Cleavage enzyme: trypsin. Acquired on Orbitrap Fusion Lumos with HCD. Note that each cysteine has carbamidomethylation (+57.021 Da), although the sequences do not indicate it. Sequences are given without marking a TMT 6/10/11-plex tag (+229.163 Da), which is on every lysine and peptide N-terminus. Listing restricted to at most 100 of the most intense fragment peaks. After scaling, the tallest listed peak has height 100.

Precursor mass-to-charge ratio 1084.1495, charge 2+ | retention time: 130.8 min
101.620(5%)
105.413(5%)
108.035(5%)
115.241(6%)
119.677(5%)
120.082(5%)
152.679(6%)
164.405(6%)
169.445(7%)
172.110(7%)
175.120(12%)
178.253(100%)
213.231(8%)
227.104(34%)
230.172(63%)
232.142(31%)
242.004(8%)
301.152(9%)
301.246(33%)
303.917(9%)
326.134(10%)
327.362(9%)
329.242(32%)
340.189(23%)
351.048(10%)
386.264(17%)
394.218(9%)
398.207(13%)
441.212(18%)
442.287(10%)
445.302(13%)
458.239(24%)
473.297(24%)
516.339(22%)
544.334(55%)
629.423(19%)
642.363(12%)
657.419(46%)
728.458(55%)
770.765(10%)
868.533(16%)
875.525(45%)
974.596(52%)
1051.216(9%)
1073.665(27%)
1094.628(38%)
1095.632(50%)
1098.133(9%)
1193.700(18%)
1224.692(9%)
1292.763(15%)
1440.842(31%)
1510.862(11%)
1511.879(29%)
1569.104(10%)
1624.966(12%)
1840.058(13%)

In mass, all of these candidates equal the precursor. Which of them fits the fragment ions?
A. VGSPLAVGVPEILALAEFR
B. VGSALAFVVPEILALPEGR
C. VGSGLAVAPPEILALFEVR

B, sequence VGSALAFVVPEILALPEGR. Tally of matched b and y ions: 4 for A, 17 for B and 5 for C.

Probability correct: 0.99
Identified fragments:
mz,ion
175.120,y1
232.142,y2
458.239,y4
642.363,y6
868.533,y8
1094.628,y10
1193.700,y11
1292.763,y12
329.242,b1
386.264,b2
473.297,b3
544.334,b4
657.419,b5
728.458,b6
875.525,b7
974.596,b8
1073.665,b9
441.212,y4-NH3
301.246,a1
445.302,a3
516.339,a4
629.423,a5
227.104,PE internal
340.189,PEI internal
120.082,immonium F
230.172,tag ion
1095.632,y10 isotope